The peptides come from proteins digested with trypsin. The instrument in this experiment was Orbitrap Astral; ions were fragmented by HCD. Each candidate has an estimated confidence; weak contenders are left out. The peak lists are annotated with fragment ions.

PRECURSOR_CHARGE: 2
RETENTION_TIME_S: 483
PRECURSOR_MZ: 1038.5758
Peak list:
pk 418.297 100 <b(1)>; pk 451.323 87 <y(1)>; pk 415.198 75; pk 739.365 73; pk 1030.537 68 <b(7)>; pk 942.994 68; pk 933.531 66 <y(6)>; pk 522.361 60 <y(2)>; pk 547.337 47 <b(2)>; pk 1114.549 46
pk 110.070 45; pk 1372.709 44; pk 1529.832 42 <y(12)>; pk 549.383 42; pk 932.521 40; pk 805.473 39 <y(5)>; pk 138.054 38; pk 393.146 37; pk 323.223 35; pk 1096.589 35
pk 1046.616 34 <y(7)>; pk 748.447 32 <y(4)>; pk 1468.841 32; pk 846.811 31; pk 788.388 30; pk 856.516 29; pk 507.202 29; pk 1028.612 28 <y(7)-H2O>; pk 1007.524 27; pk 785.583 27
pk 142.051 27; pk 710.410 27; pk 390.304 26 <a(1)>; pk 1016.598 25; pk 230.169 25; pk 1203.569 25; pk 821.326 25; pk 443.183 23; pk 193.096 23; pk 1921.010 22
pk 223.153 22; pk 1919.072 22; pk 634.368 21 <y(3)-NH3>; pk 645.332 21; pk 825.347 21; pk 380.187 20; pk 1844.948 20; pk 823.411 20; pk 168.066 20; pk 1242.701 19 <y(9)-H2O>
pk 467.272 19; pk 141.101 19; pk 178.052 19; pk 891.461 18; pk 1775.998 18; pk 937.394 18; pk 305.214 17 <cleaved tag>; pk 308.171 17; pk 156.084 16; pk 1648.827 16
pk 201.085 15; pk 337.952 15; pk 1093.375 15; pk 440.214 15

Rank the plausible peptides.
[+304.2071]-LEGPDVDLQGPEAK[+304.2071]
Confidence: confident, 99%

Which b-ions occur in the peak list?
b1, b2 and b7.

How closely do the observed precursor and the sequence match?
From the calculated m/z, 1038.5771, an error of -1.2 ppm follows.

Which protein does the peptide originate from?
Neuroblast differentiation-associated protein AHNAK (AHNAK, Q09666), residues 5217 to 5230.

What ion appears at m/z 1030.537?
Assignment for m/z 1030.537: b(7), i.e. the first 7 residues (LEGPDVD), charge 1+.